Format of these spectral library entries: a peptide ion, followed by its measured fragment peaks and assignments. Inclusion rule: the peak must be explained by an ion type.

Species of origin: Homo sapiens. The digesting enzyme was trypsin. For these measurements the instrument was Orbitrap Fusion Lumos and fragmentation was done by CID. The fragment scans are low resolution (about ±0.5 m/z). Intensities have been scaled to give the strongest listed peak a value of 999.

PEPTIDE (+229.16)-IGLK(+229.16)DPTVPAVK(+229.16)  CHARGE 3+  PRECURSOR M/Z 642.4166
m/z = 376.28; intensity = 88; assignment = y1 / m/z = 475.40; intensity = 24; assignment = y2 / m/z = 493.42; intensity = 999; assignment = b5(2+) / m/z = 529.39; intensity = 24; assignment = y3-17
m/z = 583.56; intensity = 21; assignment = b7-18(2+) / m/z = 592.47; intensity = 81; assignment = b7(2+) / m/z = 633.03; intensity = 59; assignment = b8-18(2+) / m/z = 763.66; intensity = 34; assignment = y10(2+)
m/z = 775.73; intensity = 42; assignment = b11(2+) / m/z = 940.63; intensity = 347; assignment = y7 / m/z = 941.55; intensity = 70; assignment = y7 13C / m/z = 1282.81; intensity = 16; assignment = b8
Chance of being right: 99%

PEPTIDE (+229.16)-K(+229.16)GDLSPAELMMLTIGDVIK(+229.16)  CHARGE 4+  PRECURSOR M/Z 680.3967
m/z = 376.27; intensity = 750; assignment = y1 / m/z = 377.31; intensity = 110; assignment = y1 13C / m/z = 489.41; intensity = 999; assignment = y2 / m/z = 490.45; intensity = 225; assignment = y2 13C
m/z = 588.42; intensity = 67; assignment = y3 / m/z = 610.14; intensity = 326; assignment = y9(2+) / m/z = 703.51; intensity = 96; assignment = y4 / m/z = 759.53; intensity = 63; assignment = b3
m/z = 760.50; intensity = 290; assignment = y5 / m/z = 761.47; intensity = 144; assignment = y5 13C / m/z = 816.52; intensity = 179; assignment = b11(2+) / m/z = 873.34; intensity = 381; assignment = b12(2+) or y6
m/z = 923.70; intensity = 73; assignment = b13(2+)
Chance of being right: 99%